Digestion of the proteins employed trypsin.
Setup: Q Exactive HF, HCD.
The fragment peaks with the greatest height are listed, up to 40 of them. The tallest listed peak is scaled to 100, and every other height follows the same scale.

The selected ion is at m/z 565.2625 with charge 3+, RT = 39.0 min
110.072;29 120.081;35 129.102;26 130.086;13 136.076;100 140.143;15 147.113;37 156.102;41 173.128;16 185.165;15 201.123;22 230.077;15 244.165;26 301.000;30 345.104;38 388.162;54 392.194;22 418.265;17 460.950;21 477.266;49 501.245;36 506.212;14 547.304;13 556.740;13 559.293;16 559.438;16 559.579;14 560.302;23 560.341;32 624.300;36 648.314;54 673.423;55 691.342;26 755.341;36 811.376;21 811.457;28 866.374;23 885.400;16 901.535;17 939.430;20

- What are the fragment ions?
  147.113  y1
477.266  y5
624.300  y6
755.341  y7
388.162  b3
501.245  b4
648.314  b5
811.376  b6
939.430  b7
129.102  y1-H2O
130.086  y1-NH3
560.302  y6-CH4SO
691.342  y7-CH4SO
866.374  y8-NH3
110.072  imm(H)
120.081  imm(F)
136.076  imm(Y)

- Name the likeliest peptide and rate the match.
  SYHIFYQMM[Oxidation]SGSVK (confidence 0.98)

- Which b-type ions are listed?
  b3, b4, b5, b6 and b7.